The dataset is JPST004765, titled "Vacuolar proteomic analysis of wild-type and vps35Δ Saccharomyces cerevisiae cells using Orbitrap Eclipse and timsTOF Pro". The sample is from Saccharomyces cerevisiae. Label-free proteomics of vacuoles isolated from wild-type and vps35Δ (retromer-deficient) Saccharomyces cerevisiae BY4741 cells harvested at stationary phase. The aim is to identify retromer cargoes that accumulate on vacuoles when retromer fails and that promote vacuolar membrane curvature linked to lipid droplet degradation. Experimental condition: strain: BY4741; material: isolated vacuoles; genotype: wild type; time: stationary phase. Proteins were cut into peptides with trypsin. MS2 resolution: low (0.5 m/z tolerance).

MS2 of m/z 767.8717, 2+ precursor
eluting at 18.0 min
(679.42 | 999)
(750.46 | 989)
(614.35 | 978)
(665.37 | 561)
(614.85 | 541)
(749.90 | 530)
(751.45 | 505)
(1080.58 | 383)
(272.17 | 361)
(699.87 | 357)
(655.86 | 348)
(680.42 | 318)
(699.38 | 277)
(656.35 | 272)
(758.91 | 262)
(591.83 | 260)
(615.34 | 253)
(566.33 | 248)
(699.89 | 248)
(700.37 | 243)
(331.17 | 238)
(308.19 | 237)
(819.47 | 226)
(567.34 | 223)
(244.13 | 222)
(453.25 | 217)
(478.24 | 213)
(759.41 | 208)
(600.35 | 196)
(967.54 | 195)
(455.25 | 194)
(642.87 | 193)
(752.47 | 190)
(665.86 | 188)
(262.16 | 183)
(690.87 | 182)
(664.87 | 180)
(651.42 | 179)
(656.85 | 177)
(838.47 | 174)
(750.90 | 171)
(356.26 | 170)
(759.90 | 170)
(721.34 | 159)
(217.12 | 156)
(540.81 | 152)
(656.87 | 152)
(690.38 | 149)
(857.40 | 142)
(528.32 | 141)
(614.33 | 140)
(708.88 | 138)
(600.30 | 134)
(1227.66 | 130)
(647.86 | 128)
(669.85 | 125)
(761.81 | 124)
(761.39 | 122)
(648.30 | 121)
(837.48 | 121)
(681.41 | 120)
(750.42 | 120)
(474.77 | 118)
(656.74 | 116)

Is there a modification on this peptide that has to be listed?
Nope.

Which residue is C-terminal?
T, threonine.

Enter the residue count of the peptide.
Its length is 14 residues.

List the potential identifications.
HSIDLIASENFTST
ID confidence: 99%
Also possible: -

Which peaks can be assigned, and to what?
  308.19 y3
  455.25 y4
  453.25 b4
  566.33 b5
  679.42 b6
  750.46 b7
  837.48 b8
  1080.58 b10
  1227.66 b11
  614.35 b11^2
  819.47 b8-H2O
  651.42 a6
  758.91 parent-H2O^2
  680.42 b6 isotope

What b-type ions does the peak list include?
b4, b5, b6, b7, b8, b10 and b11.